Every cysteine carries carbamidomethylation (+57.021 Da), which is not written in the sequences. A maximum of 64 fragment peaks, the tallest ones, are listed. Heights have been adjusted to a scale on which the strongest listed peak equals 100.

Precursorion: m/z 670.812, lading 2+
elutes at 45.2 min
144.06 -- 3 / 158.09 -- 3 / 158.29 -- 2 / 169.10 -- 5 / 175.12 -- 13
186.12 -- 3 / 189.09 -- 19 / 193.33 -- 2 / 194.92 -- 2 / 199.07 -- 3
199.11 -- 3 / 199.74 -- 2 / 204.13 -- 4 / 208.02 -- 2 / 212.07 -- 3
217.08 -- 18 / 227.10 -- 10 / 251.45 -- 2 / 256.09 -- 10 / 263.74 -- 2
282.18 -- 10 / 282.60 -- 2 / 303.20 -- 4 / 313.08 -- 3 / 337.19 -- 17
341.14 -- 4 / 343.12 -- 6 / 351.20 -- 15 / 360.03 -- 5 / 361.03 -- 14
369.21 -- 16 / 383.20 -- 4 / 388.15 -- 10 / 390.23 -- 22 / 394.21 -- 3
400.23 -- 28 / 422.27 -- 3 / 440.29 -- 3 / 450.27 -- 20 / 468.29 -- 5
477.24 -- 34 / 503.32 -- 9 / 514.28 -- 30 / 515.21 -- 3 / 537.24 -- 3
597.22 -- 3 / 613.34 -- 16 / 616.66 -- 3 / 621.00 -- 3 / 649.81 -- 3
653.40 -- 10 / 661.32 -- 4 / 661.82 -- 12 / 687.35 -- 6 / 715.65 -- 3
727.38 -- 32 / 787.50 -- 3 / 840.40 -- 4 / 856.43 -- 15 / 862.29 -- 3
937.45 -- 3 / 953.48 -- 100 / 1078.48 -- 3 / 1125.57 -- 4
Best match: DTGNPENVNPQR
Certainty: confident, 99%
Lower-ranked matches: none in contention
Modifications: none
Chemical formula: C53H85N19O22
Theoretical neutral mass: 1339.6117 Da
Intensity explained: 60%
Backbone bonds with an ion: 8 of 11
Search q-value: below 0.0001
Protein match: Xaa-Pro aminopeptidase (pepP, Q6MN88)
Residues: 333-344
Observed mass: 1339.609 Da
Residues whose order the peaks leave open: D1-T2, G3-N4, P10-Q11
Peak assignments: y1 175.12, y3 400.23, y4 514.28, y5 613.34, y6 727.38, y7 856.43, y8 953.48, y8^2 477.24, b2 217.08, b4 388.15, y1-17 158.09, y3-17 383.20, b2-18 199.07, b3-18 256.09, b6-17 597.22, a2 189.09, prec-18^2 661.82, internal PE-28 199.11, internal PE 227.10, internal NPE 341.14

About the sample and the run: Experimental condition: organism: Bdellovibrio bacteriovorus; material: cells; extract: whole cell extract; method: Q Exactive, HCD, 120 min gradient. The proteins underwent trypsin digestion. The peptide ions were fragmented by HCD.